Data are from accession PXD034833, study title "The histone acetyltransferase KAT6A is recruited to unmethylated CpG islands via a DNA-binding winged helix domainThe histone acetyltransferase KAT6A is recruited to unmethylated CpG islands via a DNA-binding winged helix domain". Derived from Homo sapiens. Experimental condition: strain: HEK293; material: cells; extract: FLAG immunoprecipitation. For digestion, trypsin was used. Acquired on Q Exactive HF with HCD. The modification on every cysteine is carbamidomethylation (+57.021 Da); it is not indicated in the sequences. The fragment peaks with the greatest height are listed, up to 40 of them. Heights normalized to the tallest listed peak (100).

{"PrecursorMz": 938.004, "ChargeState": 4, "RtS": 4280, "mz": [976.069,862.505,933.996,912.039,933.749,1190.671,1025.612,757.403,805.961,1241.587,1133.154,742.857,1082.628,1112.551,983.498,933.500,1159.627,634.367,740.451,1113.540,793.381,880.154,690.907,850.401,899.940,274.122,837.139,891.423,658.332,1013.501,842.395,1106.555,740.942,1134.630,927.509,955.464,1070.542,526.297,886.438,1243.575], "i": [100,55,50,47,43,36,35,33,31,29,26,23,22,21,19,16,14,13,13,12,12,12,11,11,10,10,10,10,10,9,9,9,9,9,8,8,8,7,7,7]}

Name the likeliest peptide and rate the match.
CLLDRVPEEEKDTNVQVLMVLGAGRGPLVNASLR (prob. 99%)

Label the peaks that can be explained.
274.12: b2, 634.37: y13++, 658.33: b5, 690.91: y14++, 742.86: b12++, 757.40: b6, 793.38: b13++, 805.96: y16++, 850.40: b14++, 862.51: y17++, 891.42: b15-NH3++, 899.94: b15++, 912.04: y18++, 933.50: parent-H2O++++, 933.75: parent-NH3++++, 934.00: parent-NH3++++ 13C, 976.07: y19++, 983.50: b8, 1013.50: b17++, 1025.61: y20++, 1112.55: b9, 1133.15: y22++, 1190.67: y23++, 1241.59: b10

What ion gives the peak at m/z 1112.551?
The peak at m/z 1112.551 is assigned to b9, which represents the first 9 residues (CLLDRVPEE), charge 1+.